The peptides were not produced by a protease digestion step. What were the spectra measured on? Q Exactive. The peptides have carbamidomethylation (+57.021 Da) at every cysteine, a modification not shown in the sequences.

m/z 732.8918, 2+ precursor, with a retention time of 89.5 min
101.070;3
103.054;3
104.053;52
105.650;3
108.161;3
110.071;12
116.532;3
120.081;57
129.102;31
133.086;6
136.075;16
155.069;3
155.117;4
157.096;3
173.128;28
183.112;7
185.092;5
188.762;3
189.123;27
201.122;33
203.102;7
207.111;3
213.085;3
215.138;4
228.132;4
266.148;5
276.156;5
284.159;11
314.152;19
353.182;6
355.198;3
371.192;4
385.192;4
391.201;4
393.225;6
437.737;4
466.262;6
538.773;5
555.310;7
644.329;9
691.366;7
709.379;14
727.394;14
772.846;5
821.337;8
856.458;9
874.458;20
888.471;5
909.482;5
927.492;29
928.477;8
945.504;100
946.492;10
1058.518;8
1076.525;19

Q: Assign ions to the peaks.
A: 189.123 is y2; 276.156 is y3; 185.092 is b2; 284.159 is b3; 371.192 is b4; 555.310 is b6; 727.394 is b8; 874.458 is b9; 945.504 is b10; 1076.525 is b11; 266.148 is b3-H2O; 353.182 is b4-H2O; 466.262 is b5-H2O; 709.379 is b8-H2O; 856.458 is b9-H2O; 927.492 is b10-H2O; 1058.518 is b11-H2O; 157.096 is a2; 173.128 is SI-CO internal; 183.112 is SI-H2O internal; 201.122 is SI internal; 104.053 is imm. M; 120.081 is imm. F

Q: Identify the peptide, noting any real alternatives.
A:
- SPVSIATAFAMLSLG, high

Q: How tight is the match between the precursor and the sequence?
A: The calculated value is m/z 732.8920, and the resulting error is -0.2 ppm.

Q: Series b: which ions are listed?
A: b2, b3, b4, b6, b8, b9, b10 and b11.

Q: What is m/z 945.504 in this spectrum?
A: That's b10 at m/z 945.504, in other words the first 10 residues (SPVSIATAFA), charge 1+.

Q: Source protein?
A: Alpha-1-antitrypsin 1-1 (Serpina1a, P07758), residues 71 to 85 (not unique: other genes encoding it, 4).